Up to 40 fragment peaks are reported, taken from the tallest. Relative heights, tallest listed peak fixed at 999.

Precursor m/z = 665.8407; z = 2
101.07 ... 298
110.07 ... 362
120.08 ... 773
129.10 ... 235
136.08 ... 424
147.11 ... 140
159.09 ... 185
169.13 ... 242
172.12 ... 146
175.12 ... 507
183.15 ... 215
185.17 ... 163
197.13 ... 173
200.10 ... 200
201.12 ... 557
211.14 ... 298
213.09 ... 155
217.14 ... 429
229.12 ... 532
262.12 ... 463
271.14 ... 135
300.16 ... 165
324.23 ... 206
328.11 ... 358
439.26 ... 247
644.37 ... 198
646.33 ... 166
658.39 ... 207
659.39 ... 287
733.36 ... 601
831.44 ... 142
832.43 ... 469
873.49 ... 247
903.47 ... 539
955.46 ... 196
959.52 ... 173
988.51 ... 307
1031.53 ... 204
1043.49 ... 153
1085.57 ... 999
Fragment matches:
y1 +R	175.12
y5	646.33
y6 +S	733.36
y7 +V	832.43
y8 +A	903.47
y9 +Q	1031.53
b2 +DL	229.12
b3 +A	300.16
a2	201.12
internal AQA	271.14
imm(Q)	101.07
imm(W)	159.09
Possible peptides:
1. DLAQAVSGVWER (firm)
Chemical formula: C58H91N17O19
Monoisotopic mass: 1329.6677 Da
Error: -0.7 ppm
Explained intensity: 35%
Backbone bonds with an ion: 7 of 11
Protein match: Short-chain type dehydrogenase/reductase (SRIMR7_34710, A0ABY3ZAJ3)
Taxon: Streptomyces rimosus

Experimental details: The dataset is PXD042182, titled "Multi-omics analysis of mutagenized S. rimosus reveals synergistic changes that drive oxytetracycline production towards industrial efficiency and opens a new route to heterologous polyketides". Taxon: Streptomyces rimosus subsp. rimosus. Sample conditions: material: cells. The protease used was trypsin. Recorded on Q Exactive HF. The software merged each recognised isotope cluster into one peak at charge 1.